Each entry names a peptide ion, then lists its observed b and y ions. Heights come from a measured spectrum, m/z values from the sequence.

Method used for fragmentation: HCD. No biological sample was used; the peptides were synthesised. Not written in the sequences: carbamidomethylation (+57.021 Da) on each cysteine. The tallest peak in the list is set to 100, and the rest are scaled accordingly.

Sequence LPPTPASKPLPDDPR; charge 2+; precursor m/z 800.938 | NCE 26
MZ 211.144; int 5; label b2
MZ 272.172; int 100; label y2
MZ 409.245; int 3; label b4
MZ 695.870; int 3; label y13²⁺
MZ 744.396; int 19; label y14²⁺
MZ 792.461; int 14; label b8
MZ 809.415; int 5; label y7
MZ 1192.632; int 5; label y11
MZ 1329.705; int 35; label b13
MZ 1390.733; int 8; label y13

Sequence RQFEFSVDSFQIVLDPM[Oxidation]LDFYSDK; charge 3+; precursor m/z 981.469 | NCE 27
MZ 147.113; int 6; label y1
MZ 262.140; int 7; label y2
MZ 349.172; int 21; label y3
MZ 505.241; int 8; label b8²⁺
MZ 512.235; int 15; label y4
MZ 548.757; int 16; label b9²⁺
MZ 561.278; int 14; label b4
MZ 566.255; int 53; label y9²⁺
MZ 622.291; int 14; label b10²⁺
MZ 623.768; int 13; label y10²⁺
MZ 659.304; int 17; label y5
MZ 686.320; int 31; label b11²⁺
MZ 708.346; int 18; label b5
MZ 742.862; int 45; label b12²⁺
MZ 774.330; int 10; label y6
MZ 792.396; int 12; label b13²⁺
MZ 795.378; int 12; label b6
MZ 887.415; int 11; label y7
MZ 894.447; int 30; label b7
MZ 1009.474; int 30; label b8
MZ 1096.506; int 37; label b9
MZ 1131.503; int 100; label y9
MZ 1243.574; int 26; label b10
MZ 1246.530; int 58; label y10
MZ 1297.617; int 6; label b21²⁺
MZ 1359.614; int 52; label y11
MZ 1371.633; int 39; label b11
MZ 1458.682; int 29; label y12
MZ 1484.717; int 10; label b12
MZ 1571.766; int 7; label y13
MZ 1583.785; int 9; label b13

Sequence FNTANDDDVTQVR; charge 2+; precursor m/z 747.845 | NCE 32
MZ 175.119; int 45; label y1
MZ 262.119; int 76; label b2
MZ 274.187; int 18; label y2
MZ 363.166; int 29; label b3
MZ 402.246; int 18; label y3
MZ 434.203; int 3; label b4
MZ 503.294; int 53; label y4
MZ 602.362; int 47; label y5
MZ 717.389; int 45; label y6
MZ 832.416; int 53; label y7
MZ 947.443; int 47; label y8
MZ 1061.486; int 100; label y9
MZ 1132.523; int 61; label y10
MZ 1233.571; int 47; label y11

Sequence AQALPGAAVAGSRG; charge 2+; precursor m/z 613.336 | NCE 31
MZ 200.103; int 26; label b2
MZ 271.140; int 77; label b3
MZ 376.194; int 2; label y4
MZ 384.224; int 9; label b4
MZ 421.728; int 14; label y10²⁺
MZ 447.231; int 4; label y5
MZ 478.270; int 3; label y11²⁺
MZ 546.299; int 2; label y6
MZ 617.337; int 3; label y7
MZ 688.374; int 1; label y8
MZ 745.395; int 4; label y9
MZ 842.448; int 100; label y10
MZ 955.532; int 5; label y11
MZ 1026.569; int 9; label y12

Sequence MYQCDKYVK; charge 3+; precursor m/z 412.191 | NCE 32
MZ 147.113; int 100; label y1
MZ 246.181; int 33; label y2
MZ 295.111; int 5; label b2
MZ 406.702; int 5; label y6²⁺
MZ 409.245; int 29; label y3
MZ 470.731; int 6; label y7²⁺
MZ 537.340; int 21; label y4
MZ 552.263; int 17; label y8²⁺
MZ 652.366; int 11; label y5
MZ 812.397; int 63; label y6
MZ 940.456; int 6; label y7